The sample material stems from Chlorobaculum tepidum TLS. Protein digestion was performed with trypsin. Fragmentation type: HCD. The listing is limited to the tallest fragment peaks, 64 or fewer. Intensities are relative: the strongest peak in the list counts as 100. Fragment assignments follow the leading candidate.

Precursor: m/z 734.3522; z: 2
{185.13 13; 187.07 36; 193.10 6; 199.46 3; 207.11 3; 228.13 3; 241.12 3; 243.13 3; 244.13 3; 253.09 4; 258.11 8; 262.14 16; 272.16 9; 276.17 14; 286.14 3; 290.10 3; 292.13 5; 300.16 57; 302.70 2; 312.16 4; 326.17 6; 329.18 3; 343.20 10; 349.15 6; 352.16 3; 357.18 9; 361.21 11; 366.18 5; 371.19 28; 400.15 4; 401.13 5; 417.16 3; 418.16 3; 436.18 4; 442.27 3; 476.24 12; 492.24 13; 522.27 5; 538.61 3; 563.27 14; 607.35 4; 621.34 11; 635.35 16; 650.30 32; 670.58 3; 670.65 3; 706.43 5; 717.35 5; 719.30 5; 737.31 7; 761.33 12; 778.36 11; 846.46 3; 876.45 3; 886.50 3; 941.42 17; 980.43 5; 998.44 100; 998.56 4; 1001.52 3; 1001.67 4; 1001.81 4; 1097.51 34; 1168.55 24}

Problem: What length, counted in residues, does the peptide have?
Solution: 14 amino acid residues.

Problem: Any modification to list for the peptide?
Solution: Nope.

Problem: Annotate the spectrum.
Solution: 262.14 = y2 +DK | 361.21 = y3 +V | 476.24 = y4 +D | 563.27 = y5 +S | 650.30 = y6 +S | 778.36 = y7 +Q | 941.42 = y8 +Y | 998.44 = y9 +G | 1097.51 = y10 +V | 1168.55 = y11 +A | 187.07 = b2 +GE | 300.16 = b3 +I | 371.19 = b4 +A | 244.13 = y2-H2O | 343.20 = y3-H2O | 761.33 = y7-NH3 | 980.43 = y9-H2O | 272.16 = a3 | 185.13 = int IA | 228.13 = int AVG | 243.13 = int EI | 290.10 = int SSD | 292.13 = int YQ | 349.15 = int GYQ | 417.16 = int SDVD | 418.16 = int QSSD | 436.18 = int GYQS

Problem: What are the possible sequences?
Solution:
- GEIAVGYQSSDVDK	99%

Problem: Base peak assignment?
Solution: m/z 998.44 is assigned as y9, that is, the last 9 residues (GYQSSDVDK), charge 1+.